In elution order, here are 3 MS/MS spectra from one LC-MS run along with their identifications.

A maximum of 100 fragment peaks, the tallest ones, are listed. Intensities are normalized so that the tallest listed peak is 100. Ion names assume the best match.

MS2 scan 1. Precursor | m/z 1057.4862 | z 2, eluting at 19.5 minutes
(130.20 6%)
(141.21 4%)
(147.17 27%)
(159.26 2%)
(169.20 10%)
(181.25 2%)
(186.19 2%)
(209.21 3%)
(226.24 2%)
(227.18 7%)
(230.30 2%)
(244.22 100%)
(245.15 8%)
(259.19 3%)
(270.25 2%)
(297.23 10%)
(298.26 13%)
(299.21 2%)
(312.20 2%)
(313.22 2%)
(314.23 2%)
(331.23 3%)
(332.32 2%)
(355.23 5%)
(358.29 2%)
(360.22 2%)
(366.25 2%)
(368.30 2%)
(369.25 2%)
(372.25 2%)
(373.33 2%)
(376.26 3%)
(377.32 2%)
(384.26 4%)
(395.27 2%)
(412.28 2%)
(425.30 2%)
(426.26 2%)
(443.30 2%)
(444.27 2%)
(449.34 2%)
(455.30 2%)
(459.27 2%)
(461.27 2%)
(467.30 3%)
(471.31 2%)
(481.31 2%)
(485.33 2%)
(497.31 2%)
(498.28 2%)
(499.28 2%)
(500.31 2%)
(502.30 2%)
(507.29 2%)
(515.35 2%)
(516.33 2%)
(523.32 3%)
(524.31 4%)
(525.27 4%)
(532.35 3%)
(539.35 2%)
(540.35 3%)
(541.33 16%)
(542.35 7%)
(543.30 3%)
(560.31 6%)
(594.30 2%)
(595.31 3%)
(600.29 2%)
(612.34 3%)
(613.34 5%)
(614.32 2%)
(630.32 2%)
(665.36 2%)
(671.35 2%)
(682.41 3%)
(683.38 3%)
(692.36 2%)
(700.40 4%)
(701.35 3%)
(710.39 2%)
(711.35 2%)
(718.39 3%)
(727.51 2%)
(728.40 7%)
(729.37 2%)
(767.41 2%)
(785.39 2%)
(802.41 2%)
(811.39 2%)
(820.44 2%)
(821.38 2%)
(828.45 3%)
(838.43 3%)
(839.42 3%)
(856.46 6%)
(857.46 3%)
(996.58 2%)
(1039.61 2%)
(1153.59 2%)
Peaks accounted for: 147.17 = y1, 244.22 = y2, 373.33 = y3, 541.33 = y5, 612.34 = y6, 560.31 = b6, 718.39 = b8, 130.20 = y1-17, 227.18 = y2-17, 355.23 = y3-18, 426.26 = y4-18, 523.32 = y5-18, 524.31 = y5-17, 595.31 = y6-17, 700.40 = b8-18, 532.35 = a6
Assignment: TTSGNVSAPAQSTQDGAPAEPQ - 0.90
Modified residues: none
Chemical formula: C85H136N26O37
Precursor mass error: +0.9 ppm
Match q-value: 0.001
Stretches of unproven order: T1-V6, S7-A8, P9-G16, P18-A19

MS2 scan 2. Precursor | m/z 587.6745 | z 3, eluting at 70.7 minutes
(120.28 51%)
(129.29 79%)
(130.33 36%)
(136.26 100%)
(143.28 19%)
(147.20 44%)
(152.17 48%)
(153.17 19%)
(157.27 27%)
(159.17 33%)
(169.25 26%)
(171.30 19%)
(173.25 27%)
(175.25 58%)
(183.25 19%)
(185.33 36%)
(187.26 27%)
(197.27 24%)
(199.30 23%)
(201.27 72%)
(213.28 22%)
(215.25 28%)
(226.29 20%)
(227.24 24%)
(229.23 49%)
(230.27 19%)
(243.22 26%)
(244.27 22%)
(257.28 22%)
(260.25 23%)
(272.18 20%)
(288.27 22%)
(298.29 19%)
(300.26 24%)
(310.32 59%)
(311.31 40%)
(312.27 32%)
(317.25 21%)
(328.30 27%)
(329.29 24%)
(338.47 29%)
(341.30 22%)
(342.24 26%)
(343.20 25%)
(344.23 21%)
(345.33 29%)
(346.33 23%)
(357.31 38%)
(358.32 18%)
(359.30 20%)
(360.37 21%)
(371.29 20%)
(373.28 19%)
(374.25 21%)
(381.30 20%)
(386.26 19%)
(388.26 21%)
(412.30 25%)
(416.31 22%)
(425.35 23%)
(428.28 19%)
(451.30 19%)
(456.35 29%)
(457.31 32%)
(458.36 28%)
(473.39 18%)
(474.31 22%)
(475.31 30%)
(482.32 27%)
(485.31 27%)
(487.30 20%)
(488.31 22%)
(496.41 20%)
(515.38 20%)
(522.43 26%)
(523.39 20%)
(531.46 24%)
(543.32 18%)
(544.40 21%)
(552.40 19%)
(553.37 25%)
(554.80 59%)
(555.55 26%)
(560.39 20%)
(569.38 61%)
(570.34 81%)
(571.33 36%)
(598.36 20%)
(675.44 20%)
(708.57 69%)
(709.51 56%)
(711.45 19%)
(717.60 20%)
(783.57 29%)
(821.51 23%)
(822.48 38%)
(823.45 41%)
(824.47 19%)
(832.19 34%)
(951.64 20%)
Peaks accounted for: 147.20 = y1, 310.32 = y2, 381.30 = y3, 482.32 = y4, 708.57 = y6, 823.45 = y7, 412.30 = y7(2+), 951.64 = y8, 554.80 = y14(3+), 197.27 = b2, 328.30 = b3, 456.35 = b4, 129.29 = y1-18, 169.25 = a2, 300.26 = a3, 717.60 = y12(2+) or b13-18(2+), 136.26 = immonium Y, 824.47 = y7 isotope
Assignment: VPMQQLLKDLLTAYK - 0.90
Modified residues: none
Chemical formula: C81H137N19O22S
Precursor mass error: +6.3 ppm
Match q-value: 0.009
Stretches of unproven order: Q5-L7

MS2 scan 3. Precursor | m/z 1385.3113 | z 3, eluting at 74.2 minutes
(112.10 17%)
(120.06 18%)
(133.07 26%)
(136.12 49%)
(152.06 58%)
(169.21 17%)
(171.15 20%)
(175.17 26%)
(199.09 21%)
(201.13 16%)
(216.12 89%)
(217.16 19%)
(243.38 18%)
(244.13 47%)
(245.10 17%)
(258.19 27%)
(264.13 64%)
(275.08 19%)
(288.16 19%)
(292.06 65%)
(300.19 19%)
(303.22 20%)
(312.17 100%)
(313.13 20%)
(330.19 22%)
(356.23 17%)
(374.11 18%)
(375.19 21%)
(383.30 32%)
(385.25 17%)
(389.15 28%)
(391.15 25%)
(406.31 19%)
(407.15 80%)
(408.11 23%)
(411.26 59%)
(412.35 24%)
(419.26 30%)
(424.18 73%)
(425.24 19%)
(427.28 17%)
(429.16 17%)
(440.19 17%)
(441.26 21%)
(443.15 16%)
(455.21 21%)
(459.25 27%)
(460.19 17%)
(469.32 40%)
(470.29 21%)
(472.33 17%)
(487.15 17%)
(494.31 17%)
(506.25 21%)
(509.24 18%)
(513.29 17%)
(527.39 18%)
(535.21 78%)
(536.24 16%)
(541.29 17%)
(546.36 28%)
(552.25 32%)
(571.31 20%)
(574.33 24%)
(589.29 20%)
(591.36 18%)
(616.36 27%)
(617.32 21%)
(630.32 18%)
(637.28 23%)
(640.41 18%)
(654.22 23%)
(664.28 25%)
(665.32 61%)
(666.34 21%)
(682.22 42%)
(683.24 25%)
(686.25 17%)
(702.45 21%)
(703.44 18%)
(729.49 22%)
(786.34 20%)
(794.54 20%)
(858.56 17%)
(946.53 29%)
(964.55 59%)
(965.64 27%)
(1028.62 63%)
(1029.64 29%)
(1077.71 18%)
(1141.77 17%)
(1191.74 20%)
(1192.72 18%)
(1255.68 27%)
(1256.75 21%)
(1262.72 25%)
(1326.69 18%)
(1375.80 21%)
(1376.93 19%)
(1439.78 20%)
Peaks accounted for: 469.32 = y4, 616.36 = y5, 729.49 = y6, 858.56 = y7, 1028.62 = y9, 1141.77 = y10, 571.31 = y10(2+), 1255.68 = y11, 1326.69 = y12, 1439.78 = y13, 292.06 = b2, 407.15 = b3, 535.21 = b4, 682.22 = b5, 258.19 = y2-17, 389.15 = b3-18, 664.28 = b5-18, 133.07 = a1, 264.13 = a2, 275.08 = y2 or b2-17, 120.06 = immonium F, 136.12 = immonium Y, 408.11 = b3 isotope, 536.24 = b4 isotope, 683.24 = b5 isotope, 1029.64 = y9 isotope, 1256.75 = y11 isotope
Assignment: C[+57.0215]MDQFPVDVYQGGAGTSVNMNTNEVLANIGLELM[+15.9949]GHQK - 0.90
Modified residues: carbamidomethylation on C1 and oxidation on M34
Chemical formula: C175H277N49O60S4
Precursor mass error: +2.6 ppm
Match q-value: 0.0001
Stretches of unproven order: C1-M2, P6-V25, G30-L31, G35-K38

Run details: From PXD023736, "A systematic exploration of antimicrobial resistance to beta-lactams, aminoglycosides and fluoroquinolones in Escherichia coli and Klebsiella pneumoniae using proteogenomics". The sample originates from Escherichia coli. Experimental condition: material: cell pellet; medium: Mueller-Hinton II broth; time: overnight culture. For digestion, trypsin was used. Instrument used: Orbitrap Fusion Lumos. Fragmentation used: HCD. Low-resolution MS/MS; allow 0.5 m/z on fragment masses.